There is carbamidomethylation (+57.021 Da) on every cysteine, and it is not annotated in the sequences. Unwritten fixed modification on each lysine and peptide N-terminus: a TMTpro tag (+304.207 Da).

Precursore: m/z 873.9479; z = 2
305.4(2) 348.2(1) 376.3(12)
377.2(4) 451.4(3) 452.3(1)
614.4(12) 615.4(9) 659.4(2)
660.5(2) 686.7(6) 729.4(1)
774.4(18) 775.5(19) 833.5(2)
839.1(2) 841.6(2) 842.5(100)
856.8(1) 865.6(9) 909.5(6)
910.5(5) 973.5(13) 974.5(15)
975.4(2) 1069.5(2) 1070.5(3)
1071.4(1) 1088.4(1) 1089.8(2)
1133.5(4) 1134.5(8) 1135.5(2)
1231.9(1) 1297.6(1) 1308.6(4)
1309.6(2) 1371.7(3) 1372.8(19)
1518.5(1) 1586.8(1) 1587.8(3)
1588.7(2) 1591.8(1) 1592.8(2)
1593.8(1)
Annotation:
348.2  a1
376.3  b1
377.2  b1 M+1
451.4  y1
452.3  y1 M+1
614.4  y2
659.4  b4
774.4  b5
973.5  y5
1070.5  y6-H2O
1133.5  b8
1371.7  y9
Sequence: APGEDPM[Oxidation]DYK
Confidence in the match: 0.99
PTMs: oxidation on M7
Molecular formula: C64[13C]14H121N13[15N]4O25S
Calculated mass: 1745.8791 Da
Mass error: +1.2 ppm
Cleavages seen: 5 of 9
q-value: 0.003
Taxon: Homo sapiens
Order not shown by the fragments: P2-E4, P6-D8

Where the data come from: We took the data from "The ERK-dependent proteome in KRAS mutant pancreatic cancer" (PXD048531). The sample under study is from Homo sapiens. The sample: material: cultured cells; health: pancreatic ductal adenocarcinoma (KRAS mutant); extract: total peptides (global proteome); multiplexed conditions: SCH772984 1 uM vs vehicle (DMSO), 1 h and 24 h; fraction: 8. Digestion protease: trypsin. Precursors were fragmented using CID; instrument: Orbitrap Fusion Lumos. Fragments were measured at unit resolution, so match them within 0.5 m/z.